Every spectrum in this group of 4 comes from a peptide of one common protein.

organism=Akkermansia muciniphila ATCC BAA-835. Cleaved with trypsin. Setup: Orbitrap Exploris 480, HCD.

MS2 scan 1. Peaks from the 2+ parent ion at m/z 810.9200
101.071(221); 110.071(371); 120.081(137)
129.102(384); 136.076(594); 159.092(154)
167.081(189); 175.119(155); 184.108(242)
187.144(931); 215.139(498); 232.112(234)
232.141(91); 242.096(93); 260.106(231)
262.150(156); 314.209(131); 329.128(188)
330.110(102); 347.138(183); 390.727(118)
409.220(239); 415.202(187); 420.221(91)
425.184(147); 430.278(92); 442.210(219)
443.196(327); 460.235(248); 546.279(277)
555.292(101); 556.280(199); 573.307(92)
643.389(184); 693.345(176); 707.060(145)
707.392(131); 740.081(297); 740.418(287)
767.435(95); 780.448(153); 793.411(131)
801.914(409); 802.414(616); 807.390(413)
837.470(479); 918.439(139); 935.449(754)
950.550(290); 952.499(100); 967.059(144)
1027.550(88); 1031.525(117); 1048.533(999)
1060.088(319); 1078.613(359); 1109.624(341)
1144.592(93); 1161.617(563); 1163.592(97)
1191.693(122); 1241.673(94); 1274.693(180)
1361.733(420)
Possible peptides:
  QMSLLLQNFHFSR	99%
Ions assigned: 175.119 y(1); 262.150 y(2); 409.220 y(3); 546.279 y(4); 693.345 y(5); 807.390 y(6); 935.449 y(7); 1048.533 y(8); 1161.617 y(9); 1274.693 y(10); 1361.733 y(11); 260.106 b(2); 347.138 b(3); 573.307 b(5); 1144.592 y(9)-NH3; 242.096 b(2)-H2O; 329.128 b(3)-H2O; 330.110 b(3)-NH3; 442.210 b(4)-H2O; 443.196 b(4)-NH3; 555.292 b(5)-H2O; 556.280 b(5)-NH3; 101.071 a(1); 232.112 a(2); 801.914 parent-H2O²⁺; 802.414 parent-NH3²⁺; 314.209 SLL internal; 110.071 H immonium; 120.081 F immonium

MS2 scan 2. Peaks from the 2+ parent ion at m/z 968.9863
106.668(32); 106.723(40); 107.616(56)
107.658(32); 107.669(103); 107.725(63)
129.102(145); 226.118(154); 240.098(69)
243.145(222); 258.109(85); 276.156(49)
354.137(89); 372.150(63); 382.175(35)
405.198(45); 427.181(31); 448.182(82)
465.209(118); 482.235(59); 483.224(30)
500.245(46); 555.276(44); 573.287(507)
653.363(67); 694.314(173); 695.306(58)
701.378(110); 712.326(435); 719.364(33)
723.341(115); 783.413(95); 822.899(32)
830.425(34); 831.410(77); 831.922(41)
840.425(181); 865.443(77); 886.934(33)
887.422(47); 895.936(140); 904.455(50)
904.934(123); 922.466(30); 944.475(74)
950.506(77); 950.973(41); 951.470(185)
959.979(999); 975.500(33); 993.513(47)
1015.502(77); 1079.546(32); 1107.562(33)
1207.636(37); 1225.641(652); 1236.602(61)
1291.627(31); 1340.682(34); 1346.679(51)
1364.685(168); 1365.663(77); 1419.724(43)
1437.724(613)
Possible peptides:
  EQNKPDPLANEKPAEEK	99%
Ions assigned: 276.156 y(2); 405.198 y(3); 573.287 y(5); 701.378 y(6); 830.425 y(7); 944.475 y(8); 1015.502 y(9); 1225.641 y(11); 1340.682 y(12); 1437.724 y(13); 719.364 y(13)²⁺; 783.413 y(14)²⁺; 840.425 y(15)²⁺; 904.455 y(16)²⁺; 258.109 b(2); 372.150 b(3); 500.245 b(4); 712.326 b(6); 922.466 b(8); 993.513 b(9); 1107.562 b(10); 1236.602 b(11); 1364.685 b(12); 831.410 b(15)²⁺; 895.936 b(16)²⁺; 129.102 y(1)-H2O; 555.276 y(5)-H2O; 1207.636 y(11)-H2O; 1419.724 y(13)-H2O; 831.922 y(15)-NH3²⁺; 240.098 b(2)-H2O; 354.137 b(3)-H2O; 482.235 b(4)-H2O; 483.224 b(4)-NH3; 694.314 b(6)-H2O; 695.306 b(6)-NH3; 975.500 b(9)-H2O; 1346.679 b(12)-H2O; 822.899 b(15)-NH3²⁺; 886.934 b(16)-H2O²⁺; 887.422 b(16)-NH3²⁺; 1079.546 a(10); 959.979 parent-H2O²⁺; 243.145 NK internal; 427.181 PAEE internal; 653.363 PLANEK internal

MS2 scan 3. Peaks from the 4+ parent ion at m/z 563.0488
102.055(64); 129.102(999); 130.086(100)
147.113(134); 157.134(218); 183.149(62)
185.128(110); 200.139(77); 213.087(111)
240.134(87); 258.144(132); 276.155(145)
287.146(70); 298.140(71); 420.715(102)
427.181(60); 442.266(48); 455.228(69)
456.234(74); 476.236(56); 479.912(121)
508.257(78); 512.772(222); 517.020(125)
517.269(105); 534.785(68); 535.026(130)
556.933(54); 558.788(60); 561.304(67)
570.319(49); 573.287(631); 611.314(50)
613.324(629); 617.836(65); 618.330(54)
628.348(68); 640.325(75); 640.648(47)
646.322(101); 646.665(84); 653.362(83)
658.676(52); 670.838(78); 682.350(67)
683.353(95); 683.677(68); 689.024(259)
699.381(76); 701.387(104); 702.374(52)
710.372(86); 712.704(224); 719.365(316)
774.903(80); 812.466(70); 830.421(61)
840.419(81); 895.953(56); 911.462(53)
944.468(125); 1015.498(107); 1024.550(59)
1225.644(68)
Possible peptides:
  LAKEQNKPDPLANEKPAEEK	99%
Ions assigned: 147.113 y(1); 276.155 y(2); 476.236 y(4); 573.287 y(5); 287.146 y(5)²⁺; 701.387 y(6); 830.421 y(7); 944.468 y(8); 1015.498 y(9); 508.257 y(9)²⁺; 1225.644 y(11); 613.324 y(11)²⁺; 670.838 y(12)²⁺; 719.365 y(13)²⁺; 479.912 y(13)³⁺; 646.322 y(17)³⁺; 689.024 y(18)³⁺; 517.020 y(18)⁴⁺; 712.704 y(19)³⁺; 185.128 b(2); 442.266 b(4); 570.319 b(5); 812.466 b(7); 1024.550 b(9); 512.772 b(9)²⁺; 561.304 b(10)²⁺; 617.836 b(11)²⁺; 653.362 b(12)²⁺; 710.372 b(13)²⁺; 774.903 b(14)²⁺; 658.676 b(18)³⁺; 129.102 y(1)-H2O; 130.086 y(1)-NH3; 258.144 y(2)-H2O; 895.953 y(16)-NH3²⁺; 157.134 a(2); 558.788 parent-NH3⁴⁺; 200.139 AK internal; 213.087 PD internal; 298.140 PAE internal; 427.181 PAEE internal; 455.228 NKPD internal; 102.055 E immonium; 517.269 y(18)⁴⁺ iso1

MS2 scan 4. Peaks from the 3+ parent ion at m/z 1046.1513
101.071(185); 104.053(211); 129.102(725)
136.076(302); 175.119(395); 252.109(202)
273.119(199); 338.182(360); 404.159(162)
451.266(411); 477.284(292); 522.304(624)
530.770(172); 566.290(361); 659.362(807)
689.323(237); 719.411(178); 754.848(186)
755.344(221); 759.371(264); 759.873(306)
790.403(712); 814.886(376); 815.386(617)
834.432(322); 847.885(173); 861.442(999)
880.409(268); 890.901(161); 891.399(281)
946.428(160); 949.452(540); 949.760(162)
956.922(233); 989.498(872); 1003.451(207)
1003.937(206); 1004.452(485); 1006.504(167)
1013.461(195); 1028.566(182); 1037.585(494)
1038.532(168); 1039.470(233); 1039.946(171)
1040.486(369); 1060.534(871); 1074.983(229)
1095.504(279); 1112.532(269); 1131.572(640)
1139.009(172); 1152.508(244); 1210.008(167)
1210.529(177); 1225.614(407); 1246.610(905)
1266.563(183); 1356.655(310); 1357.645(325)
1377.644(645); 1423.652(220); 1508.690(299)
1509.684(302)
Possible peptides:
  KYGKELDDYLMSGQMMDAAQAMHALYR	99%
Ions assigned: 175.119 y(1); 338.182 y(2); 451.266 y(3); 522.304 y(4); 659.362 y(5); 790.403 y(6); 861.442 y(7); 989.498 y(8); 1060.534 y(9); 530.770 y(9)²⁺; 1131.572 y(10); 566.290 y(10)²⁺; 1246.610 y(11); 1377.644 y(12); 689.323 y(12)²⁺; 1508.690 y(13); 754.848 y(13)²⁺; 890.901 y(16)²⁺; 477.284 b(4); 719.411 b(6); 834.432 b(7); 949.452 b(8); 1112.532 b(9); 1225.614 b(10); 1356.655 b(11); 814.886 b(14)²⁺; 880.409 b(15)²⁺; 1003.451 b(17)²⁺; 1004.452 y(18)-NH3²⁺; 1095.504 b(9)-NH3; 1040.486 parent-NH3³⁺; 273.119 SGQ internal; 404.159 MSGQ internal; 101.071 Q immonium; 104.053 M immonium; 136.076 Y immonium; 755.344 y(13)²⁺ iso1; 815.386 b(14)²⁺ iso1; 891.399 y(16)²⁺ iso1; 1509.684 y(13) iso1

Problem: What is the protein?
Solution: Carboxyl-terminal protease (Amuc_1631, B2UM07).

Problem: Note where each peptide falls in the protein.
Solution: QMSLLLQNFHFSR (47-59), KYGKELDDYLMSGQMMDAAQAMHALYR (96-122), LAKEQNKPDPLANEKPAEEK (191-210), EQNKPDPLANEKPAEEK (194-210).

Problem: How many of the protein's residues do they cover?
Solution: Coverage 8% (60/748 residues).